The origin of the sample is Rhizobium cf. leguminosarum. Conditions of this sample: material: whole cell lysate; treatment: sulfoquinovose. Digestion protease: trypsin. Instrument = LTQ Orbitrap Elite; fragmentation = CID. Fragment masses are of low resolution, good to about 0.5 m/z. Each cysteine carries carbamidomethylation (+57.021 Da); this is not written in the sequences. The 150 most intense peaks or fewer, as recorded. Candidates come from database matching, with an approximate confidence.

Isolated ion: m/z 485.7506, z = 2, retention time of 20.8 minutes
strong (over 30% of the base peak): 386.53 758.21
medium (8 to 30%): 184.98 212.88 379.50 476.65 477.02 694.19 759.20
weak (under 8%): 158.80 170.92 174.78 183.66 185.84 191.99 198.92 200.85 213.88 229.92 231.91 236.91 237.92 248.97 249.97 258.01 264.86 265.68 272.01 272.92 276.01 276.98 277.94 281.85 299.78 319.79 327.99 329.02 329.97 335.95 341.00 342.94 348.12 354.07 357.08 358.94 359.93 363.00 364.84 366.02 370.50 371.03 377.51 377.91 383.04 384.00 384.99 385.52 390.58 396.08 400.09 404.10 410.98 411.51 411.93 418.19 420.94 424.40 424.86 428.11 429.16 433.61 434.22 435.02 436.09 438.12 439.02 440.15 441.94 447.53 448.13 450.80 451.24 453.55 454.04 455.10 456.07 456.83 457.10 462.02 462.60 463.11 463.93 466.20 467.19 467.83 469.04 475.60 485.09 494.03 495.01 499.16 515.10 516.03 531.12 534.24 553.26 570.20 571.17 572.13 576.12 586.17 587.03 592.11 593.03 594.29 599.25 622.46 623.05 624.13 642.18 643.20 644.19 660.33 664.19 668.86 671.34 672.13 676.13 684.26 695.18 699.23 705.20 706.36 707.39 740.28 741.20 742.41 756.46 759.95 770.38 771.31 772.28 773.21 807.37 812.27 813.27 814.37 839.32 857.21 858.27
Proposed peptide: LVN[Deamidated]GADAGPR (very high, 99%)
Molecular formula: C40H67N13O15; Theoretical neutral mass: 969.4880 Da; Precursor mass error: -1.4 ppm; Share of listed intensity explained: 59%; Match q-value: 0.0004; Neutral mass: 969.487 Da; Residues the ladder does not order: G4-A5, G8-R10
Peak assignments:
184.98,a2
212.88,b2
248.97,y5-H2O(2+)
329.02,y3
379.50,y8(2+)
400.09,y4
429.16,y9(2+)
476.65,p-H2O(2+)
515.10,y5
516.03,y5 isotope
571.17,b6
572.13,b6 isotope
643.20,y7
644.19,y7 isotope
758.21,y8
759.20,y8 isotope